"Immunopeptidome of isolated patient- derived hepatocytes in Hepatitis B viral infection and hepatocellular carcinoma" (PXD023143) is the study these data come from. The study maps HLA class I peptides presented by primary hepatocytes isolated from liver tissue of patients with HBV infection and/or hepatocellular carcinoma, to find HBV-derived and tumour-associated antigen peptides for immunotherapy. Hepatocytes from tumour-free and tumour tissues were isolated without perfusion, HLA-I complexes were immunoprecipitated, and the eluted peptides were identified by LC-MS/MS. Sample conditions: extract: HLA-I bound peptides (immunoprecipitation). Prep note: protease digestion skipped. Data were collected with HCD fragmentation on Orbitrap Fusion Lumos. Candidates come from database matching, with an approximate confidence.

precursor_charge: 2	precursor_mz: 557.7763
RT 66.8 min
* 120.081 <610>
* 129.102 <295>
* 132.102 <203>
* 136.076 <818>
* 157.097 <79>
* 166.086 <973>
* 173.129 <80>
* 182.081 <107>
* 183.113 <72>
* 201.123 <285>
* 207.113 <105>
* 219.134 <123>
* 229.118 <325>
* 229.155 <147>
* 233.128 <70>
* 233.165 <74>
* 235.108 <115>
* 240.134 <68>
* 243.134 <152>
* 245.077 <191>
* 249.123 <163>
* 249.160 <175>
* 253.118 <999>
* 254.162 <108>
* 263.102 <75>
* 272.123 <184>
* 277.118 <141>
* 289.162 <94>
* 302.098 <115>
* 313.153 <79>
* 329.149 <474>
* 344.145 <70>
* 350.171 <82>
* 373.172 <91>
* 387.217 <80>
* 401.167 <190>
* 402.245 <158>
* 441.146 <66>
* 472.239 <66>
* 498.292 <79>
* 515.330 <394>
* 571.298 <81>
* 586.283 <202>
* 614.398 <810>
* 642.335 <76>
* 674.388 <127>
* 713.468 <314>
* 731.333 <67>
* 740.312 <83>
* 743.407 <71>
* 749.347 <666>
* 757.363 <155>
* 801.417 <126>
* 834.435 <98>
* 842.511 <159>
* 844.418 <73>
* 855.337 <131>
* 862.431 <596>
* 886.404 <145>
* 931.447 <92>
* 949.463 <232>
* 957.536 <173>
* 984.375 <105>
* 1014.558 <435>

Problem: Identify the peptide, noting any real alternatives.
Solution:
- KQAEEYLSF (prob. 98%)

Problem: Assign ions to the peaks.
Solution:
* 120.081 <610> [imm(F)]
* 129.102 <295> [unassigned]
* 132.102 <203> [unassigned]
* 136.076 <818> [imm(Y)]
* 157.097 <79> [unassigned]
* 166.086 <973> [y1]
* 173.129 <80> [unassigned]
* 182.081 <107> [unassigned]
* 183.113 <72> [unassigned]
* 201.123 <285> [unassigned]
* 207.113 <105> [unassigned]
* 219.134 <123> [unassigned]
* 229.118 <325> [unassigned]
* 229.155 <147> [unassigned]
* 233.128 <70> [unassigned]
* 233.165 <74> [unassigned]
* 235.108 <115> [y2-H2O]
* 240.134 <68> [b2-NH3]
* 243.134 <152> [unassigned]
* 245.077 <191> [unassigned]
* 249.123 <163> [unassigned]
* 249.160 <175> [unassigned]
* 253.118 <999> [y2]
* 254.162 <108> [unassigned]
* 263.102 <75> [unassigned]
* 272.123 <184> [unassigned]
* 277.118 <141> [unassigned]
* 289.162 <94> [unassigned]
* 302.098 <115> [unassigned]
* 313.153 <79> [unassigned]
* 329.149 <474> [unassigned]
* 344.145 <70> [unassigned]
* 350.171 <82> [unassigned]
* 373.172 <91> [unassigned]
* 387.217 <80> [unassigned]
* 401.167 <190> [unassigned]
* 402.245 <158> [unassigned]
* 441.146 <66> [unassigned]
* 472.239 <66> [unassigned]
* 498.292 <79> [unassigned]
* 515.330 <394> [unassigned]
* 571.298 <81> [unassigned]
* 586.283 <202> [b5]
* 614.398 <810> [unassigned]
* 642.335 <76> [unassigned]
* 674.388 <127> [unassigned]
* 713.468 <314> [unassigned]
* 731.333 <67> [b6-H2O]
* 740.312 <83> [unassigned]
* 743.407 <71> [unassigned]
* 749.347 <666> [b6]
* 757.363 <155> [unassigned]
* 801.417 <126> [unassigned]
* 834.435 <98> [a7]
* 842.511 <159> [unassigned]
* 844.418 <73> [b7-H2O]
* 855.337 <131> [unassigned]
* 862.431 <596> [b7]
* 886.404 <145> [unassigned]
* 931.447 <92> [b8-H2O]
* 949.463 <232> [b8]
* 957.536 <173> [unassigned]
* 984.375 <105> [unassigned]
* 1014.558 <435> [unassigned]

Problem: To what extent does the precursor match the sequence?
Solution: The calculated m/z comes out at 557.7744, for an error of +3.4 ppm.

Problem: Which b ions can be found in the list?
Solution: b5, b6, b7 and b8.